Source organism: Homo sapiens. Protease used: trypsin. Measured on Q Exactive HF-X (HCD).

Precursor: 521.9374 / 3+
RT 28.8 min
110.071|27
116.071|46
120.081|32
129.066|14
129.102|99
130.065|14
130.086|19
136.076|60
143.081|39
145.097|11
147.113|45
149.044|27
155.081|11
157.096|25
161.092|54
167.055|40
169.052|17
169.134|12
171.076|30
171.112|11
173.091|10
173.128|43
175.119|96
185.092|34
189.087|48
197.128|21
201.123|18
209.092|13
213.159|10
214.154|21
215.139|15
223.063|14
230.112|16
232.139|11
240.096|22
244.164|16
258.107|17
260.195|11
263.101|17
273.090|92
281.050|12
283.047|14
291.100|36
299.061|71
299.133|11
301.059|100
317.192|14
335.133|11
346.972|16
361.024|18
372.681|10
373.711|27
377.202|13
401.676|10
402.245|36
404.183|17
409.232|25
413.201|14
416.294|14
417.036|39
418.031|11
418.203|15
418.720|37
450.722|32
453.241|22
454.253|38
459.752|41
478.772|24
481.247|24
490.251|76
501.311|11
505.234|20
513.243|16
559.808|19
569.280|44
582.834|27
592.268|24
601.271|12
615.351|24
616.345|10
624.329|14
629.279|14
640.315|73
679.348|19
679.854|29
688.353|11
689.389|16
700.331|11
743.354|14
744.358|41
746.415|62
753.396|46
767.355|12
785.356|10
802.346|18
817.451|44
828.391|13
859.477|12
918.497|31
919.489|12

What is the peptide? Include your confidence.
{"STQESLTAGGTDLKR": "very strong"}

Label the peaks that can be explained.
175.119 y1, 746.415 y7, 161.092 a2, 189.087 b2, 817.451 y8, 459.752 y9²⁺, 918.497 y9, 171.076 b2-H2O, 679.854 y13-NH3²⁺, 373.711 y7²⁺, 409.232 y8²⁺, 615.351 y5-NH3, 559.808 y11²⁺, 679.348 y13-H2O²⁺, 689.389 y6, 230.112 int. TAG, 624.329 y12²⁺, 629.279 b6-NH3, 416.294 y3, 299.133 b3-H2O, 688.353 y13²⁺